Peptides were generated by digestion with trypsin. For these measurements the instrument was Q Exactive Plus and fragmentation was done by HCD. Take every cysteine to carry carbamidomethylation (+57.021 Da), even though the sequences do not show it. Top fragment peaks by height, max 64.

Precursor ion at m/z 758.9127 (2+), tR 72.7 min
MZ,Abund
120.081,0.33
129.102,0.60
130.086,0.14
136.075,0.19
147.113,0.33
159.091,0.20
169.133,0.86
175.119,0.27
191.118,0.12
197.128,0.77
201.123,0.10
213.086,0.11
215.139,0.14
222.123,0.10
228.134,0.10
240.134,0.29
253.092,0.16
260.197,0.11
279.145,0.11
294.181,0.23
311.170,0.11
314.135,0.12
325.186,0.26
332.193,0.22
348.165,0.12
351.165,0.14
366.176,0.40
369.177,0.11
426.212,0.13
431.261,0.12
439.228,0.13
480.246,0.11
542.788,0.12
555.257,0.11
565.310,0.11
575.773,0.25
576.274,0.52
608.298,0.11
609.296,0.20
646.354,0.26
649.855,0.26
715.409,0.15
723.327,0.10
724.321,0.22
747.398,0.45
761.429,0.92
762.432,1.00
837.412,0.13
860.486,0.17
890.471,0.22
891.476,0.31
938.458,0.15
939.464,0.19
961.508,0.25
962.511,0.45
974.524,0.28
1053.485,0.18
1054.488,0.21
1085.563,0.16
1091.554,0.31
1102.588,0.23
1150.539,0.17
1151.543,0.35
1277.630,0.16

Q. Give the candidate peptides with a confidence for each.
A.
* FAPVQNLTGSAVGQK [confident, 99%]

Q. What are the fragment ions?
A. 120.081 [imm(F)] | 129.102 [y1-18] | 130.086 [y1-17] | 147.113 [y1] | 191.118 [a2] | 228.134 [int. AVG] | 325.186 [int. PVQ] | 332.193 [y3] | 431.261 [y4] | 439.228 [int. PVQN] | 542.788 [y11-18^2+] | 646.354 [y7] | 649.855 [y13^2+] | 747.398 [y8] | 860.486 [y9] | 974.524 [y10] | 1085.563 [y11-17] | 1102.588 [y11]

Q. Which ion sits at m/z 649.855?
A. The ion at m/z 649.855 is y13^2+, corresponding to the last 13 residues (PVQNLTGSAVGQK), charge 2+.

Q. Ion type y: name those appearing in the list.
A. y1, y3, y4, y7, y8, y9, y10, y11 and y13.

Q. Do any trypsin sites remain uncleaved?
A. None.

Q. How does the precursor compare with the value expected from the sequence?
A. The calculated m/z is 758.9095, so the error is +4.2 ppm.